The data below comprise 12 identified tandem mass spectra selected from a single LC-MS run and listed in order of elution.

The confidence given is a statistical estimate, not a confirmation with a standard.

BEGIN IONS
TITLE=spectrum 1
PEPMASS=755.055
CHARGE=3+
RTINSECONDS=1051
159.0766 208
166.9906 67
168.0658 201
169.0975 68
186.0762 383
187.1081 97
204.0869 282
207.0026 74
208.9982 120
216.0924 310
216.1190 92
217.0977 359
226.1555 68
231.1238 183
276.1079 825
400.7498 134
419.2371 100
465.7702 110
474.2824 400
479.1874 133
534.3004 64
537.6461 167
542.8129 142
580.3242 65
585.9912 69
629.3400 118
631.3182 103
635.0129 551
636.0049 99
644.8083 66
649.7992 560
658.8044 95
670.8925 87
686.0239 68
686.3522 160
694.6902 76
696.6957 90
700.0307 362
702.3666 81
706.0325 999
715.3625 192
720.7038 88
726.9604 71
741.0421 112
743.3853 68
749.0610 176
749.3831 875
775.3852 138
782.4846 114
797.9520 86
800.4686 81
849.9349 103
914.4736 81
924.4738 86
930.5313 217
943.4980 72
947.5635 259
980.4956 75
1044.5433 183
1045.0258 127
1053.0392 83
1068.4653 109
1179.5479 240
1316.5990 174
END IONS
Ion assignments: 159.0766 is b2; 419.2371 is y3; 465.7702 is y7-NH3^2; 474.2824 is y7^2; 534.3004 is y8-NH3^2; 542.8129 is y8^2; 649.7992 is b12-H2O^2; 658.8044 is b12^2; 670.8925 is y11^2; 702.3666 is y17^3; 749.0610 is precursor-H2O^3; 749.3831 is precursor-NH3^3; 782.4846 is int. PKFRPR; 930.5313 is y7-NH3; 943.4980 is y15-NH3^2; 947.5635 is y7; 1044.5433 is y17-NH3^2; 1053.0392 is y17^2; 1179.5479 is b11; 1316.5990 is b12
Best match: SASDYENRAGKHPKFRPRF
Match probability: 90%
Molecular formula: C100H151N33O28; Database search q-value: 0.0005; Residues whose order the peaks leave open: S1-A2, S3-R8, A9-K11, P13-R16, P17-F19

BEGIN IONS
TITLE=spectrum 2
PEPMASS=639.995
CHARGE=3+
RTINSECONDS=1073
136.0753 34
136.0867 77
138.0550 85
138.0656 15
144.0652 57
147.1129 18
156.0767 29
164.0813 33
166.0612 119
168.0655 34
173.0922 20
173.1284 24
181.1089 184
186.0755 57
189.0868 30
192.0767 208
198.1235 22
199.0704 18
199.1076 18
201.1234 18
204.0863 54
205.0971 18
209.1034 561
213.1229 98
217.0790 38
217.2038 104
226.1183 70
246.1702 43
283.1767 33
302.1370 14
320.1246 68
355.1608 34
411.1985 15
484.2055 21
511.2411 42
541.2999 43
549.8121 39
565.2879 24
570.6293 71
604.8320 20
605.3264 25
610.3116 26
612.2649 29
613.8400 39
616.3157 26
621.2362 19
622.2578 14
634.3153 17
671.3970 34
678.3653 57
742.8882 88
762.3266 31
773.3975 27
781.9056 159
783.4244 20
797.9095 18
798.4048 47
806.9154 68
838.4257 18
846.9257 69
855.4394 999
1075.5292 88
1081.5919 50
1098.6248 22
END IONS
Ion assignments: 181.1089 is a2; 198.1235 is int. PQ-CO; 209.1034 is b2; 226.1183 is int. PQ; 355.1608 is int. PQE; 411.1985 is int. QPQG; 484.2055 is int. PQEE; 541.2999 is y9-NH3^2; 549.8121 is y9^2; 570.6293 is y14^3; 605.3264 is y10-NH3^2; 612.2649 is int. PQEEQ; 613.8400 is y10^2; 616.3157 is y15^3; 634.3153 is precursor-NH3^3; 671.3970 is y5-NH3; 678.3653 is y11^2; 742.8882 is y12^2; 797.9095 is y13-H2O^2; 798.4048 is y13-NH3^2; 806.9154 is y13^2; 846.9257 is y14-NH3^2; 855.4394 is y14^2; 1081.5919 is y9-NH3; 1098.6248 is y9
Best match: AHPQEEQPQGQPIRRF
Match probability: 90%
Molecular formula: C83H128N28O25; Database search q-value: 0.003; Residues whose order the peaks leave open: P8-F16

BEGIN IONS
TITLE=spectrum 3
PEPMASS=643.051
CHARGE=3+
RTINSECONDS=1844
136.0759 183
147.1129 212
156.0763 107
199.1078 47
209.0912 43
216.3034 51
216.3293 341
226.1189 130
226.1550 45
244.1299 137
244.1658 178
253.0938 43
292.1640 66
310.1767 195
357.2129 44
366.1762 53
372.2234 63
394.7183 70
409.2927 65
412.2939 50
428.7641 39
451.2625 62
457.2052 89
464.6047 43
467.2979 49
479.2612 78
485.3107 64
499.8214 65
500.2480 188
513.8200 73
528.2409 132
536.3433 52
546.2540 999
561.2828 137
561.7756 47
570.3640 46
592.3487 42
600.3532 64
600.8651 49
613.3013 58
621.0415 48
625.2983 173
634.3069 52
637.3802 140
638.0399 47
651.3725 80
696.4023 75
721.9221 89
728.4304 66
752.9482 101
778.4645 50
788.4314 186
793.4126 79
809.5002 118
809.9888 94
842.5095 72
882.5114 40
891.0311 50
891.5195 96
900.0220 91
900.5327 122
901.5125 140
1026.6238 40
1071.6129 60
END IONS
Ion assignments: 136.0759 is immonium Y; 147.1129 is y1; 226.1189 is b2-H2O; 244.1299 is b2; 253.0938 is int. HD; 292.1640 is y2-H2O; 310.1767 is y2; 357.2129 is int. DKI; 366.1762 is int. IHD; 372.2234 is b3; 394.7183 is y6^2; 412.2939 is int. KGII; 428.7641 is b7^2; 451.2625 is y7^2; 467.2979 is b4-H2O; 479.2612 is int. IIHD; 485.3107 is b4; 513.8200 is b9^2; 536.3433 is y4; 570.3640 is b10^2; 600.3532 is y10^2; 637.3802 is precursor-NH3^3; 651.3725 is y5; 696.4023 is b12^2; 721.9221 is y12^2; 728.4304 is b6; 752.9482 is b13^2; 778.4645 is y13^2; 788.4314 is y6; 809.5002 is b14^2; 842.5095 is y14^2; 882.5114 is b15-NH3^2; 891.0311 is b15^2; 891.5195 is y15-NH3^2; 900.0220 is y15^2; 901.5125 is y7; 1026.6238 is b9; 1071.6129 is y9
Best match: KDKIKDKGIIHDLLYK
Match probability: 99%
Molecular formula: C89H151N23O24; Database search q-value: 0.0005; Residues whose order the peaks leave open: K5-D6, G8-I9

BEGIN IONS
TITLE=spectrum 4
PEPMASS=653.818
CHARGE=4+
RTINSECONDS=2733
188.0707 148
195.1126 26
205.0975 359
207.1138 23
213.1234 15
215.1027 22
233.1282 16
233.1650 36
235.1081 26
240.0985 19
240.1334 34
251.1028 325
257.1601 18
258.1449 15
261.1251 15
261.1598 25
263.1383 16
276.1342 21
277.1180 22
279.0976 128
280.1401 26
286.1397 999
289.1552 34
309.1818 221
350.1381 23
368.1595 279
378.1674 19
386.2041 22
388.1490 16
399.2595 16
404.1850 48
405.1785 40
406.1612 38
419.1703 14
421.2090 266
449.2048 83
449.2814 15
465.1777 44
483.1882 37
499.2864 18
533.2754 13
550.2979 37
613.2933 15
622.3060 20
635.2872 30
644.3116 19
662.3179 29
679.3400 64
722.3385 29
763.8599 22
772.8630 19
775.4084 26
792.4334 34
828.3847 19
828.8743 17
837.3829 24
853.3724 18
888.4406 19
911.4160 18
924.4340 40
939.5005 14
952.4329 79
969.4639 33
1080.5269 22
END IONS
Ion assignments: 276.1342 is y2-H2O; 277.1180 is y2-NH3; 405.1785 is y3-NH3; 533.2754 is y4-NH3; 550.2979 is y4; 613.2933 is b10-H2O^2; 622.3060 is b10^2; 662.3179 is y5-NH3; 679.3400 is y5; 722.3385 is b12^2; 763.8599 is b13-H2O^2; 772.8630 is b13^2; 775.4084 is y6-NH3; 792.4334 is y6; 828.3847 is b14-H2O^2; 828.8743 is b14-NH3^2; 837.3829 is b14^2; 853.3724 is b7; 924.4340 is a8; 939.5005 is y7; 952.4329 is b8; 1080.5269 is b9
Best match: ASYM(ox)NRNVKYAETEFLEKQQF
Match probability: 90%
Molecular formula: C116H174N30O37S; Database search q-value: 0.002; Residues whose order the peaks leave open: A1-N7, A11-E12, K18-F21

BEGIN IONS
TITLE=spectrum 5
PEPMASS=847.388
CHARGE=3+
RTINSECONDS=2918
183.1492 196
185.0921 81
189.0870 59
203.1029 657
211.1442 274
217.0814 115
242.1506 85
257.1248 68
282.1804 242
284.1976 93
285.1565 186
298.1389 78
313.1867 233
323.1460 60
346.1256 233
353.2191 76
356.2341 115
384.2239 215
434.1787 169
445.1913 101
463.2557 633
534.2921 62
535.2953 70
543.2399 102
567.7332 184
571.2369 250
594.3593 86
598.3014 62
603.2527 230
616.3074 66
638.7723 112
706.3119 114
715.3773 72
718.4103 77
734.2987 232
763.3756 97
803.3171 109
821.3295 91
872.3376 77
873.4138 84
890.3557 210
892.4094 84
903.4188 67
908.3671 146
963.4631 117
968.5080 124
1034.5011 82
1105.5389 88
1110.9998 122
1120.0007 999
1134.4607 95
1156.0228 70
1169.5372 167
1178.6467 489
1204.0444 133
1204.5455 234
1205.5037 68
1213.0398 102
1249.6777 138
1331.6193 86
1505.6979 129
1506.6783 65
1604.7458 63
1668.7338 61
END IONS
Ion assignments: 185.0921 is y2-H2O; 203.1029 is y2; 298.1389 is int. PEA; 323.1460 is int. HGQ; 434.1787 is b4; 543.2399 is y6-H2O; 567.7332 is b10^2; 571.2369 is b5; 603.2527 is b11^2; 638.7723 is b12^2; 734.2987 is b6; 803.3171 is b7-H2O; 821.3295 is b7; 873.4138 is b16^2; 890.3557 is b8-H2O; 908.3671 is b8; 1110.9998 is b21-H2O^2; 1120.0007 is b21^2; 1134.4607 is b10; 1169.5372 is b22^2; 1204.0444 is b23-H2O^2; 1204.5455 is b23-NH3^2; 1205.5037 is b11; 1213.0398 is b23^2
Best match: (pyro)-QHGQHYSSPEAAAEIRSFGSDVSP
Match probability: 99%
Molecular formula: C109H158N32O39; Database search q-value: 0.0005; Residues whose order the peaks leave open: Q1-Q4, P9-E10, A13-R16, S17-D21

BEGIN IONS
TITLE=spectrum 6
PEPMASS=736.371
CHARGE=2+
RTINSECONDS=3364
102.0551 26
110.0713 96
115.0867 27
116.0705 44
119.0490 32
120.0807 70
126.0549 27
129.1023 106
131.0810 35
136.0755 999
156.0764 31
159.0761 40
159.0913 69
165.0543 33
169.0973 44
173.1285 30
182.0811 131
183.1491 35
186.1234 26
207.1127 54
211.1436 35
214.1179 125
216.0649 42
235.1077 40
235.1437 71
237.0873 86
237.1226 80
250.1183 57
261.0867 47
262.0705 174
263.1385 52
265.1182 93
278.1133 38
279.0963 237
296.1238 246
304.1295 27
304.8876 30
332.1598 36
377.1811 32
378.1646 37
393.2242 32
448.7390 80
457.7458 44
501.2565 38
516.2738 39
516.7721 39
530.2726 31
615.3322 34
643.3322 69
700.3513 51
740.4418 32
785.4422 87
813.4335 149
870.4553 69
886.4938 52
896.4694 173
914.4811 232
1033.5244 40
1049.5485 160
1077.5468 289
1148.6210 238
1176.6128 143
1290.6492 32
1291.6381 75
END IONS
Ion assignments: 110.0713 is immonium H; 115.0867 is a2; 136.0755 is immonium Y; 169.0973 is int. AP; 182.0811 is y1; 183.1491 is int. PI-CO; 186.1234 is a3; 211.1436 is int. PI; 214.1179 is b3; 235.1437 is int. YV-CO; 263.1385 is int. YV; 278.1133 is y2-H2O; 279.0963 is y2-NH3; 296.1238 is y2; 377.1811 is y3-H2O; 378.1646 is y3-NH3; 448.7390 is b9-H2O^2; 457.7458 is b9^2; 530.2726 is b10-H2O^2; 886.4938 is a9; 896.4694 is b9-H2O; 914.4811 is b9; 1049.5485 is a10; 1077.5468 is b10; 1148.6210 is a11; 1176.6128 is b11; 1290.6492 is b12
Best match: AAAPHQQPIYVNY
Match probability: 90%
Molecular formula: C68H98N18O19; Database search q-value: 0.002; Residues whose order the peaks leave open: P4-I9

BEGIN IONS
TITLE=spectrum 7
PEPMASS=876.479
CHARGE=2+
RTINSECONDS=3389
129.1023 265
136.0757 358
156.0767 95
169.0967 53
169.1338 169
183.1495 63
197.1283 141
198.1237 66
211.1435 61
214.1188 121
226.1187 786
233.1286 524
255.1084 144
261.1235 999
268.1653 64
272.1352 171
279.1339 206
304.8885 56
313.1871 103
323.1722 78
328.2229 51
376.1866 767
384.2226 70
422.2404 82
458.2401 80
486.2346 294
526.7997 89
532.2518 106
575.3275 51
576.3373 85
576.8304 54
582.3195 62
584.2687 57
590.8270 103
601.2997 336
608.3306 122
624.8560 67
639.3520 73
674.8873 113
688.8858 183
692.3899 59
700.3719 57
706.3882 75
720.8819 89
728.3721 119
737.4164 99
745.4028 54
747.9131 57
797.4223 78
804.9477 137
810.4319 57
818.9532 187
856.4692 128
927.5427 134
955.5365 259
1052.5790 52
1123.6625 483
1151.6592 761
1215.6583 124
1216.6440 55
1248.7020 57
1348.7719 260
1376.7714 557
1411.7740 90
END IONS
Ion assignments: 136.0757 is immonium Y; 169.1338 is int. PV-CO; 197.1283 is int. PV; 198.1237 is int. PQ-CO; 226.1187 is int. PQ; 255.1084 is b2-NH3; 261.1235 is y2-H2O; 272.1352 is b2; 279.1339 is y2; 323.1722 is int. PQP; 376.1866 is y3; 422.2404 is int. PVPQ; 486.2346 is y4-H2O; 526.7997 is b9^2; 532.2518 is b4; 576.3373 is b10^2; 584.2687 is y5-NH3; 601.2997 is y5; 624.8560 is b11^2; 688.8858 is b12^2; 692.3899 is y12^2; 700.3719 is y6; 728.3721 is b6; 737.4164 is b13^2; 797.4223 is y7; 810.4319 is b14-NH3^2; 818.9532 is b14^2; 856.4692 is b7; 927.5427 is a8; 955.5365 is b8; 1052.5790 is b9; 1123.6625 is y10; 1151.6592 is b10; 1248.7020 is b11; 1348.7719 is a12; 1376.7714 is b12
Best match: DRPYPVKVPVPQPYP
Match probability: 99%
Molecular formula: C84H126N20O21; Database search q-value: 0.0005; Residues whose order the peaks leave open: D1-R2

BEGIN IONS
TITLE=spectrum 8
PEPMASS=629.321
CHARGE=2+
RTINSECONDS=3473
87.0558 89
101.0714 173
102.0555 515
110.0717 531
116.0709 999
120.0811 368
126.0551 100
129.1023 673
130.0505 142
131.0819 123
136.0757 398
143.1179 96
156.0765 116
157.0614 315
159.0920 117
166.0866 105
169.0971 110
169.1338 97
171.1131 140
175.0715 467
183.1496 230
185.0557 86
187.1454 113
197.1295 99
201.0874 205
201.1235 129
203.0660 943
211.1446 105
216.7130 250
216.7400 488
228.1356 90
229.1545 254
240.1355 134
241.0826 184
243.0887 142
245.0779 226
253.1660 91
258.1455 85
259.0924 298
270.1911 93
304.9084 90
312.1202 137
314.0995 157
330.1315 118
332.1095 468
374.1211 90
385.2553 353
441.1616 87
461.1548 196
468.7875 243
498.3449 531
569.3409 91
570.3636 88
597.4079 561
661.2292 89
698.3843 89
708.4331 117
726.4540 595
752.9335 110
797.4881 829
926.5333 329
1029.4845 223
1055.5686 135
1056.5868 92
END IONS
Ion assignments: 102.0555 is immonium E; 116.0709 is y1; 175.0715 is a2; 185.0557 is b2-H2O; 201.0874 is int. EA; 203.0660 is b2; 211.1446 is y2-H2O; 229.1545 is y2; 241.0826 is int. EE-H2O; 245.0779 is int. DE; 259.0924 is int. EE; 270.1911 is int. LR; 312.1202 is int. EEA-H2O; 314.0995 is b3-H2O; 330.1315 is int. EEA; 332.1095 is b3; 374.1211 is int. DEE; 385.2553 is y3; 461.1548 is b4; 498.3449 is y4; 597.4079 is y5; 661.2292 is b6; 708.4331 is y6-H2O; 726.4540 is y6; 797.4881 is y7; 926.5333 is y8; 1029.4845 is b9; 1055.5686 is y9
Best match: SDEEAEVLRLP
Match probability: 99%
Molecular formula: C53H88N14O21; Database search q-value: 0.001; Residues whose order the peaks leave open: S1-D2

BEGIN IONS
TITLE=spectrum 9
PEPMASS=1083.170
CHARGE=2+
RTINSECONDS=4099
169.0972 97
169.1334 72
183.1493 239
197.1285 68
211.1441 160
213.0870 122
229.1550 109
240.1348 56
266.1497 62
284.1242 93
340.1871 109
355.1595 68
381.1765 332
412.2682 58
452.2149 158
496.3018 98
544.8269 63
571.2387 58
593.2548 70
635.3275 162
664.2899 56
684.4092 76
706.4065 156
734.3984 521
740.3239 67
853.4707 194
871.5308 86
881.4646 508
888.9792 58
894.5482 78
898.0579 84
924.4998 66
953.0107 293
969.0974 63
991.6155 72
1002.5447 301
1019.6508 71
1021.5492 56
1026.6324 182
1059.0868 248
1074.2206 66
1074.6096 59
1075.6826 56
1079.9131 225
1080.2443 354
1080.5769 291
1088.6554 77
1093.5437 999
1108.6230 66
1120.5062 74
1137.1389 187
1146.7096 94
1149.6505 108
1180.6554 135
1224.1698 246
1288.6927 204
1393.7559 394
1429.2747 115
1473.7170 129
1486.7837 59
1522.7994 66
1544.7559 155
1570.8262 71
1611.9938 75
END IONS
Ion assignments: 211.1441 is y2-H2O; 229.1550 is y2; 412.2682 is b4; 898.0579 is b19^2; 969.0974 is b21^2; 1019.6508 is b11; 1026.6324 is y22^2; 1146.7096 is y12; 1611.9938 is y17
Best match: LAARAAPLLAAPAPIVAARAAPL
Match probability: 90%
Molecular formula: C100H173N29O24; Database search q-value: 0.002; Residues whose order the peaks leave open: A2-R4, P7-A11, P12-R19, P22-L23

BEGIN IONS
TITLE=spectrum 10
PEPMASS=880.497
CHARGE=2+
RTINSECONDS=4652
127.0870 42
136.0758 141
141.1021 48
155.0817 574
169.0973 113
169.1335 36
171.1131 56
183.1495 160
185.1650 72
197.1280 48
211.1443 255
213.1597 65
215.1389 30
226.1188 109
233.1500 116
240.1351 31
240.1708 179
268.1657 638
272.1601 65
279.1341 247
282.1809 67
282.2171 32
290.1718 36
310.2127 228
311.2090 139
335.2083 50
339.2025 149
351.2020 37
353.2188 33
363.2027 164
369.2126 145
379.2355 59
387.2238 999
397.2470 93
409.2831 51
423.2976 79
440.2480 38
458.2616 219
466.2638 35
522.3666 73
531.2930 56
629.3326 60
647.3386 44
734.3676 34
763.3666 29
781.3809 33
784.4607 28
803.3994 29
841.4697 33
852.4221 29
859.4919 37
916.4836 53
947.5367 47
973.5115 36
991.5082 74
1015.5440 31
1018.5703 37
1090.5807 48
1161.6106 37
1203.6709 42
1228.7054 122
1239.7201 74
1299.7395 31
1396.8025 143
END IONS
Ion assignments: 136.0758 is immonium Y; 185.1650 is a2; 213.1597 is b2; 215.1389 is y2-H2O; 226.1188 is int. APG; 233.1500 is y2; 268.1657 is int. VAP; 272.1601 is y3-H2O; 282.2171 is a3; 290.1718 is y3; 310.2127 is b3; 339.2025 is int. APGL; 369.2126 is y4-H2O; 387.2238 is y4; 397.2470 is int. PLVS; 423.2976 is b4; 440.2480 is y5-H2O; 458.2616 is y5; 522.3666 is b5; 647.3386 is int. PLVSSY; 859.4919 is b8; 1015.5440 is b10-H2O; 1203.6709 is b12
Best match: VLPLVSSYSSLGVAPGLT
Match probability: 98%
Molecular formula: C81H134N18O25; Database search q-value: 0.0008; Residues whose order the peaks leave open: V1-L2, S6-Y8, S9-G12, L17-T18

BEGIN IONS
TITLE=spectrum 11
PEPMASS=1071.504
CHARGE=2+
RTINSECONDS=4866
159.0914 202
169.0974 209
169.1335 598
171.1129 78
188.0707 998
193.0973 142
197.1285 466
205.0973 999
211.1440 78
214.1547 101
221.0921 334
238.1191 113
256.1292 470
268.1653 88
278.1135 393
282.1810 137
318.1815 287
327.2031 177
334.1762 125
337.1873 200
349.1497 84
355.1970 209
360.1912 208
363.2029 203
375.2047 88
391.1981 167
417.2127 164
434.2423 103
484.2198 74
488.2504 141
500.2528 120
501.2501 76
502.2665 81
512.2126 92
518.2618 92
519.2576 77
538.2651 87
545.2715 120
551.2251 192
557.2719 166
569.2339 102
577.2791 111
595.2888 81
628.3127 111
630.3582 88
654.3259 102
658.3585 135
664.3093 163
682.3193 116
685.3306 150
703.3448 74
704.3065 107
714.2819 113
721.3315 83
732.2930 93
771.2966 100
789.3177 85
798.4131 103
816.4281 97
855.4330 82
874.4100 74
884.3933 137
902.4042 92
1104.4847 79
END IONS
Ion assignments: 159.0914 is immonium W; 205.0973 is y1; 238.1191 is b3-H2O; 256.1292 is b3; 268.1653 is int. APV; 278.1135 is int. GYG; 318.1815 is y2; 327.2031 is a4; 334.1762 is int. LGY; 337.1873 is b4-H2O; 349.1497 is int. YGAG; 355.1970 is b4; 360.1912 is int. PVY; 375.2047 is y3; 391.1981 is int. VYGA; 417.2127 is int. PVYG; 488.2504 is int. PVYGA; 500.2528 is b5-H2O; 518.2618 is b5; 538.2651 is y4; 545.2715 is int. PVYGAG; 557.2719 is b6-H2O; 595.2888 is y5; 628.3127 is b7-H2O; 685.3306 is b8-H2O; 703.3448 is b8; 798.4131 is b9-H2O; 816.4281 is b9; 855.4330 is b10-H2O
Best match: SAPVYGAGLGYGYSGFGYGLW
Match probability: 99%
Molecular formula: C104H136N22O28; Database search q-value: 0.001; Residues whose order the peaks leave open: S1-P3, G6-G8, G10-F16

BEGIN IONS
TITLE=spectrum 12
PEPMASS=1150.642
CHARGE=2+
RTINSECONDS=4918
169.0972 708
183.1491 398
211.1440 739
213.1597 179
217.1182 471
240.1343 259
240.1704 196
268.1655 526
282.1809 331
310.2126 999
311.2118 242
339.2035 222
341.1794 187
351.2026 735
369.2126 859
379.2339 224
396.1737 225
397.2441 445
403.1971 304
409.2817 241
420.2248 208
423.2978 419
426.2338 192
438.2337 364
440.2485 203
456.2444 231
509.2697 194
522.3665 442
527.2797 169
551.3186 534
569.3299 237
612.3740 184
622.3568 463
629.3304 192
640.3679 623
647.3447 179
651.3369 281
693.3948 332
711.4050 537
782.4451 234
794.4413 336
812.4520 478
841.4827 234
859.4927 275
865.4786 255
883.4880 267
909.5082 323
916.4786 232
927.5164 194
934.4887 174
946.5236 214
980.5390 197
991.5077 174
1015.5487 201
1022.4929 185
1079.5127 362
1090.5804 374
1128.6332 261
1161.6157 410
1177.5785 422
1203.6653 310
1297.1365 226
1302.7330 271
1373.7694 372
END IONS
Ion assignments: 213.1597 is b2; 217.1182 is y2; 268.1655 is int. VAP; 310.2126 is b3; 339.2035 is int. APGL; 341.1794 is y4-H2O; 369.2126 is int. PGLT; 397.2441 is int. PLVS; 423.2978 is b4; 456.2444 is int. PGLTS; 522.3665 is b5; 569.3299 is int. PGLTSI; 647.3447 is int. PLVSSY; 812.4520 is y9-H2O; 841.4827 is b8-H2O; 859.4927 is b8; 909.5082 is y10-H2O; 927.5164 is y10; 946.5236 is b9; 980.5390 is y11-H2O; 1015.5487 is b10-H2O; 1128.6332 is b11-H2O; 1203.6653 is b12; 1302.7330 is b13; 1373.7694 is b14
Best match: VLPLVSSYSSLGVAPGLTSIAATP
Match probability: 90%
Molecular formula: C105H174N24O33; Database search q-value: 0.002; Residues whose order the peaks leave open: V1-L2, S6-Y8, S10-G12, P15-A22, T23-P24

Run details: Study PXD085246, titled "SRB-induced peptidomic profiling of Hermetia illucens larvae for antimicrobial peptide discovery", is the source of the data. The sample originates from Hermetia illucens. Whole larvae collected 24 h after injection were ground in liquid nitrogen and lysed in 8 M urea with protease inhibitor, sonicated and centrifuged; peptides were collected by ultrafiltration and analysed by EASY-nLC 1200 nanoLC-MS/MS on a Q Exactive HF-X. The sample: material: whole larvae; time: fifth-instar larvae, 24 h after challenge; treatment: untreated control; extract: 8 M urea lysate, ultrafiltration filtrate (peptides). The peptides were not produced by a protease digestion step. Measured on Q Exactive HF-X (HCD).